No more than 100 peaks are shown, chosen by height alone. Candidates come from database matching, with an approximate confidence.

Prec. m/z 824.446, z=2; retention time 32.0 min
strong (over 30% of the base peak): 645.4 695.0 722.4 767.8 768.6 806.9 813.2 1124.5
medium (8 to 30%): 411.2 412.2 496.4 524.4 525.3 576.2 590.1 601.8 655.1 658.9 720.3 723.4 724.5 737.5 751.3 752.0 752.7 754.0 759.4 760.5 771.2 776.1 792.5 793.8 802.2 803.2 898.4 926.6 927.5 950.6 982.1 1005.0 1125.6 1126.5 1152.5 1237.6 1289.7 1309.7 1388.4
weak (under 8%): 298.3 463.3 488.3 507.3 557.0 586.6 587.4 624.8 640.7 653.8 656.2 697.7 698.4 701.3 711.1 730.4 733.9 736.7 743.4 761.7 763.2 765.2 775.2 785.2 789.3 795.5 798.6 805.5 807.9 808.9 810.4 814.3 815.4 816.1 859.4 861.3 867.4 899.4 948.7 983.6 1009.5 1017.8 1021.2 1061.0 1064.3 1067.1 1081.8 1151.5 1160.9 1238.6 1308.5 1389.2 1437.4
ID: IPEAIC[+71.0371]DIPEHVIK
Reliability: probable
Share of listed intensity explained: 44%
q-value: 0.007
From protein: Cytosolic nonspecific dipeptidase, putative (Tb10.389.1480, Q389B7)
Residues: 258-271
Protein's organism: Trypanosoma brucei
Measured neutral mass: 1646.877 Da
Peak labels: 411.2 is b4; 496.4 is y4; 524.4 is b5; 645.4 is b11 2+; 655.1 is y11 2+; 695.0 is b12 2+; 722.4 is y6; 723.4 is y6 isotope; 751.3 is b13 2+; 767.8 is y13 2+; 813.2 is b7; 814.3 is b7 isotope; 898.4 is a8; 926.6 is b8; 927.5 is b8 isotope; 950.6 is y8; 1124.5 is y9; 1125.6 is y9 isotope; 1152.5 is b10; 1237.6 is y10; 1238.6 is y10 isotope; 1289.7 is b11

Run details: Species sampled: Trypanosoma brucei. Sample conditions: material: cell lysate; treatment: affinity pull-down with TbUMSBP2 bait; extract: high-salt eluate, SDS-PAGE gel band, tryptic digest. Proteolysis: trypsin. Instrument: LTQ Orbitrap (fragmentation by CID). Expect fragment mass errors of up to 0.5 m/z.